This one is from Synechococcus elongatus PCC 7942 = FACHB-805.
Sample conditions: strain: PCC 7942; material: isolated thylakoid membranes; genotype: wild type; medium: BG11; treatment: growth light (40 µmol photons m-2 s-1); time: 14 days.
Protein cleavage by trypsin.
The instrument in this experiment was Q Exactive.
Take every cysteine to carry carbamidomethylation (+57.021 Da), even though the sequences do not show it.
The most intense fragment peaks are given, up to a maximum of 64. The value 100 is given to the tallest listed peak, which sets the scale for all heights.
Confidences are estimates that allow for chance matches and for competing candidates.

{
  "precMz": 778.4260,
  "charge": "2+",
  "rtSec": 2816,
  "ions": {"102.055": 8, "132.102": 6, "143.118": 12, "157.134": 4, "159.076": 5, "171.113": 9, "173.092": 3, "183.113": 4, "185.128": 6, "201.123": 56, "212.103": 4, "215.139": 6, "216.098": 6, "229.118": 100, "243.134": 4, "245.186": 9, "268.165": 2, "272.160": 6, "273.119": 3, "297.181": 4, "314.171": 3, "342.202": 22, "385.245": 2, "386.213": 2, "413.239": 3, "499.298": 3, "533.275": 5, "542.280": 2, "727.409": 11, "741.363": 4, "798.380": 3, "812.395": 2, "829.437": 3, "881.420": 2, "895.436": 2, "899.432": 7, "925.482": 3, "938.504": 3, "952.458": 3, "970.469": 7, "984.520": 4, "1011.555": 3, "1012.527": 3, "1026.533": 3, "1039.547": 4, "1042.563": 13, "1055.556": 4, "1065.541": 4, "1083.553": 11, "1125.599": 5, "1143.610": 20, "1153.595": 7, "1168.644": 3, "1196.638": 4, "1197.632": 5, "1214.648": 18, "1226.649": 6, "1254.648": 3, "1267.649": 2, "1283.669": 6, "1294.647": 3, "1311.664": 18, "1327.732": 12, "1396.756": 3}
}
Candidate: VELATGRPNTNTGLL (prob. 99%)
Molecular formula: C66H114N20O23 | Theoretical neutral mass: 1554.8366 Da | Share of listed intensity explained: 82% | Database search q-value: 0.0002 | Source protein: Phycobilisome 7.8 kDa linker polypeptide, allophycocyanin-associated, core (apcC, P06114) | Species: Synechococcus sp. | Observed mass: 1554.837 Da | Order not shown by the fragments: V1-E2, G6-R7, P8-N9
Peak labels:
132.102  y1+
245.186  y2+
829.437  y8+
1042.563  y10+
1143.610  y11+
1214.648  y12+
1327.732  y13+
229.118  b2+
342.202  b3+
413.239  b4+
727.409  b7+
938.504  b9+
1039.547  b10+
1153.595  b11+
1254.648  b12+
1311.664  b13+
385.245  y4-H2O+
1125.599  y11-H2O+
1196.638  y12-H2O+
1197.632  y12-NH3+
1294.647  b13-NH3+
201.123  a2+
1011.555  a10+
1226.649  a12+
1283.669  a13+
143.118  GL-CO internal
157.134  LA-CO internal
159.076  TG internal
171.113  GL internal
173.092  AT internal
185.128  LA internal
212.103  PN internal
215.139  EL-CO internal
216.098  NT internal
243.134  EL internal
272.160  TGL internal
273.119  NTG internal
314.171  ELA internal
386.213  ATGR internal
102.055  Imm-E